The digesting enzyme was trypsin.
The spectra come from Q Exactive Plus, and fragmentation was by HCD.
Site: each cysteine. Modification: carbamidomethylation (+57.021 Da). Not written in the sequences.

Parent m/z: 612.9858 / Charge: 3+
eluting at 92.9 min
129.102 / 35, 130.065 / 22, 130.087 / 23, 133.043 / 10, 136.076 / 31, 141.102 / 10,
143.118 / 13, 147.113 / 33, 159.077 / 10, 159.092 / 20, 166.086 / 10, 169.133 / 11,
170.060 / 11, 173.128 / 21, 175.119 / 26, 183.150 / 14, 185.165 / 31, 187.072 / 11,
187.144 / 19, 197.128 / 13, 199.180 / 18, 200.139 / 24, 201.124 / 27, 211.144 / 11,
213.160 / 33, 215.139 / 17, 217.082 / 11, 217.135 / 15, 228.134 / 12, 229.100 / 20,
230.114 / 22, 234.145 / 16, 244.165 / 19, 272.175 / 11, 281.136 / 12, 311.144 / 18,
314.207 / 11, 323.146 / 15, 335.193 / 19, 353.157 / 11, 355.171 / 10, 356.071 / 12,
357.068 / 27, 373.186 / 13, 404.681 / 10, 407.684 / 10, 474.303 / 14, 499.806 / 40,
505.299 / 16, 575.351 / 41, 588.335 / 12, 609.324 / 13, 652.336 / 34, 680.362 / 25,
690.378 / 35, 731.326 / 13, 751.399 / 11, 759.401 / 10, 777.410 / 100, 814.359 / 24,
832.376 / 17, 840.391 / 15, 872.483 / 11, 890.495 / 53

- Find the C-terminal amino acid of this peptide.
  That is lysine (K).

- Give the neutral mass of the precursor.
  1835.936 Da, obtained as 3 × (m/z − 1.00728).

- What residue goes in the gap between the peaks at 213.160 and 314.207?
  Observed 101.047, residue mass 101.048, matched to threonine (T).

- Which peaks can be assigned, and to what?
    147.113 y1
  234.145 y2
  335.193 y3
  505.299 y5
  652.336 y6
  751.399 y7
  213.160 b2
  314.207 b3
  129.102 y1-H2O
  130.087 y1-NH3
  588.335 y6-CH4SO
  185.165 a2

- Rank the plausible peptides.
  VLTPFQVDDAVM[+15.9949]AVTSK (high, 99%)

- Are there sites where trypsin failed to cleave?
  No missed cleavages.

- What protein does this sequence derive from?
  ornithine carbamoyltransferase (GL50803_0010311, E2RTT6, Giardia intestinalis), residues 258 to 274.

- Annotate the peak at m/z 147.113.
  Peak at m/z 147.113, assigned y1: the last residue (K), charge 1+.